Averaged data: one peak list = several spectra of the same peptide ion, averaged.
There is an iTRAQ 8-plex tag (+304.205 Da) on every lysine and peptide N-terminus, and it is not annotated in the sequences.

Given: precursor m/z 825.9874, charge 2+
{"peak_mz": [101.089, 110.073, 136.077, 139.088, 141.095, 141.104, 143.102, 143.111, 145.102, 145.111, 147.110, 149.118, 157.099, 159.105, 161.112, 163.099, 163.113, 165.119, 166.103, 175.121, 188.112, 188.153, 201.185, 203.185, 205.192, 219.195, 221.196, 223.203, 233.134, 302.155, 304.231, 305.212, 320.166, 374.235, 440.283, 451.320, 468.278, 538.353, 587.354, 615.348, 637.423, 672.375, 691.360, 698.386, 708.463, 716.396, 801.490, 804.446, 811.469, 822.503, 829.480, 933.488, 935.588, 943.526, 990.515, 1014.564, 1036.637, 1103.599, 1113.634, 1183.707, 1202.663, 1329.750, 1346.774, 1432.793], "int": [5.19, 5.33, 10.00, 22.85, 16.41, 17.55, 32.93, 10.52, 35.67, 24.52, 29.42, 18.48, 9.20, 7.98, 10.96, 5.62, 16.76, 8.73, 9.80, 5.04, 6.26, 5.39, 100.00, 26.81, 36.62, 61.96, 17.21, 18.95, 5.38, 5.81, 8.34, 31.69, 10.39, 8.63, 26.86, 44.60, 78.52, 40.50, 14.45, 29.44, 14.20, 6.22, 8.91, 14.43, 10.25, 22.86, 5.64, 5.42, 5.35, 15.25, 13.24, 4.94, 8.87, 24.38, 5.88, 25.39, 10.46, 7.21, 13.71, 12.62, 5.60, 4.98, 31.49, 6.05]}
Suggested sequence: YFTLNAVSK
Estimated confidence: 99%
Modifications: only the fixed ones; From protein: Glutamate--tRNA ligase (gltX, P04805); Location: 285-293; Protein's organism: Escherichia coli; Order not shown by the fragments: none
Peaks accounted for: 468.28 (b1), 451.32 (y1), 538.35 (y2), 305.21 (tag ion), 615.35 (b2), 440.28 (a1), 1014.56 (b6), 943.53 (b5), 716.40 (b3), 822.50 (y5), 587.35 (a2), 698.39 (b3-18), 637.42 (y3), 1113.63 (b7), 829.48 (b4), 1183.71 (y8), 1036.64 (y7), 708.46 (y4), 136.08 (immonium Y), 935.59 (y6), 801.49 (a4), 811.47 (b4-18)

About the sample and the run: The sample was taken from Escherichia coli. These are HCD spectra.